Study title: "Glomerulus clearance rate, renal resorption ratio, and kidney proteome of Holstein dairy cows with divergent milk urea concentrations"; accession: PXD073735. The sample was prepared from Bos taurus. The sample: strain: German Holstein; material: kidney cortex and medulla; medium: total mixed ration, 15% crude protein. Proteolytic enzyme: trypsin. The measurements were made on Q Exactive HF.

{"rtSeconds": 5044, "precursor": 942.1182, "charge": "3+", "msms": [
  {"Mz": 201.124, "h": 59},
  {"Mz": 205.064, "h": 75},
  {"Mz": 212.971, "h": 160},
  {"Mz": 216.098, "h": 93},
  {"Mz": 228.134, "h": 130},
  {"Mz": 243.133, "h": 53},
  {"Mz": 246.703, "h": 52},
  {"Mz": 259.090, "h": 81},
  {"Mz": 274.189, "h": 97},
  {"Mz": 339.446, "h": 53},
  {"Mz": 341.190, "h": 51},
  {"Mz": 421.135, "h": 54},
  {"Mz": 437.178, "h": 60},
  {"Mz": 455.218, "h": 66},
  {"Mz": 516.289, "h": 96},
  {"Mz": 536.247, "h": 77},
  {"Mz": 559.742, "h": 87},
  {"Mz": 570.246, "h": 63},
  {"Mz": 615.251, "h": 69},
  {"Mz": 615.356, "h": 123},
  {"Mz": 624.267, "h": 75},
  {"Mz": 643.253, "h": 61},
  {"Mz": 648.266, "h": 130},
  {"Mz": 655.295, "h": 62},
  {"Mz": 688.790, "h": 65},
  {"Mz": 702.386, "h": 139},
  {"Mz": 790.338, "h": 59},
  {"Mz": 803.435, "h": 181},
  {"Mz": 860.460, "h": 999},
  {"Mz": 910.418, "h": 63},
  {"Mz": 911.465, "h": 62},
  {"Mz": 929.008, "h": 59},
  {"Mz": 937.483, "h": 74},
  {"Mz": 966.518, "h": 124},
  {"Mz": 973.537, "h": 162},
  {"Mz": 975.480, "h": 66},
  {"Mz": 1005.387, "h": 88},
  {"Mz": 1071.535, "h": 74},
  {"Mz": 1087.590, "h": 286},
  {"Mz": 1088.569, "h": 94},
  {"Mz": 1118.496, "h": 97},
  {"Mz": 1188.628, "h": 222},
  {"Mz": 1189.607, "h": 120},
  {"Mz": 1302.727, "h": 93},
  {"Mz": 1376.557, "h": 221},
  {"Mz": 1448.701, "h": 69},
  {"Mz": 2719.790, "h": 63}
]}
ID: M(ox)GSENLNDQLEEFLTNIGTSVQNVR (firm)
Modifications: oxidation on M1 | Calculated monoisotopic mass: 2823.3345 Da | Precursor mass error: -0.6 ppm | Matched intensity: 61% | Cleavages seen: 15 of 24 | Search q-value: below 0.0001 | From protein: DCC-interacting protein 13-alpha (APPL1, A5PKI0) | Measured neutral mass: 2823.333 Da
Labelled peaks: 274.189 y2, 516.289 y4, 615.356 y5, 702.386 y6, 803.435 y7, 860.460 y8, 973.537 y9, 1087.590 y10, 1188.628 y11, 205.064 b2, 421.135 b4, 648.266 b6, 1005.387 b9, 1118.496 b10, 1376.557 b12, 216.098 TN internal, 228.134 NL internal, 243.133 LE internal, 259.090 EE internal